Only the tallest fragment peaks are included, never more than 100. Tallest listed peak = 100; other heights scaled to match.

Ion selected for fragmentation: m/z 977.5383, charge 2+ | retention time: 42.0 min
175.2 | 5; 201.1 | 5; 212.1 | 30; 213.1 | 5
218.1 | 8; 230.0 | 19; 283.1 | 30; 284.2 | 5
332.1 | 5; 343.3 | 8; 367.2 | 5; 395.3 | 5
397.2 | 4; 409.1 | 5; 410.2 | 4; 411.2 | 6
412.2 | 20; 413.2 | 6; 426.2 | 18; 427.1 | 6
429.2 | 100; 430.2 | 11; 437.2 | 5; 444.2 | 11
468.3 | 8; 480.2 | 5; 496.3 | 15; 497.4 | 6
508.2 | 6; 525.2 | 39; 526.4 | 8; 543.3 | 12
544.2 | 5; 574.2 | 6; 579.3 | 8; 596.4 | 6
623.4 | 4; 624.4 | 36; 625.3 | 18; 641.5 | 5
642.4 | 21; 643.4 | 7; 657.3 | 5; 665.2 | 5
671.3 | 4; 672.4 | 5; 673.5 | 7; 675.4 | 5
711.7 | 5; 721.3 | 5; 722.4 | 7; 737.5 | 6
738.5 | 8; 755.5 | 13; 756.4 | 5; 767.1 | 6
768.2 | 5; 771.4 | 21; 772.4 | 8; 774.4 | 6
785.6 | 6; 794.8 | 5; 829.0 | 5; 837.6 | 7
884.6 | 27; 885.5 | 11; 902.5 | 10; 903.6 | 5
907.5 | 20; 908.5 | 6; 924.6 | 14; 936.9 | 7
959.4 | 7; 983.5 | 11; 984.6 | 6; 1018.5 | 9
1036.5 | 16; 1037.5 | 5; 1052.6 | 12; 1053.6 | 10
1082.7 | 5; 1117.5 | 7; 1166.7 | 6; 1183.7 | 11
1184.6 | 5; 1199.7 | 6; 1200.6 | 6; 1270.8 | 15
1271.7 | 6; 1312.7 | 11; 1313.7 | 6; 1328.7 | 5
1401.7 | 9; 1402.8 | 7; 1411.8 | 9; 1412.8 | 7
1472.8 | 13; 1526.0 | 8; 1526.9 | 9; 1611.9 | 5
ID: DNITVVLFKPLEGVPNAQ, 99%
Modified residues: none | Theoretical neutral mass: 1953.0571 Da | Precursor mass error: +2.5 ppm | Explained intensity: 55% | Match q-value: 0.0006 | Order taken from the database: D1-N2, P10-V14, A17-Q18
What each peak is: 201.1 y2-NH3, 212.1 b2-H2O, 218.1 y2, 230.0 b2, 332.1 y3, 343.3 b3, 411.2 y4-H2O, 412.2 y4-NH3, 413.2 y4-NH3 isotope, 426.2 b4-H2O, 429.2 y4, 430.2 y4 isotope, 444.2 b4, 525.2 b5-H2O, 543.3 b5, 544.2 b5 isotope, 624.4 b6-H2O, 642.4 b6, 643.4 b6 isotope, 737.5 b7-H2O, 738.5 b7-NH3, 755.5 b7, 756.4 b7 isotope, 884.6 b8-H2O, 902.5 b8, 903.6 b8 isotope, 907.5 y9-NH3, 908.5 y9-NH3 isotope, 924.6 y9, 1052.6 y10, 1053.6 y10 isotope, 1199.7 y11, 1312.7 y12, 1313.7 y12 isotope, 1411.8 y13, 1412.8 y13 isotope, 1526.0 b14, 1526.9 b14 isotope, 1611.9 y15

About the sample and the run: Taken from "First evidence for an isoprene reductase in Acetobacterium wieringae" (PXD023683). Protease for the digest: trypsin. Instrument and fragmentation method: Orbitrap Fusion Lumos, HCD. Fragments were measured at unit resolution, so match them within 0.5 m/z.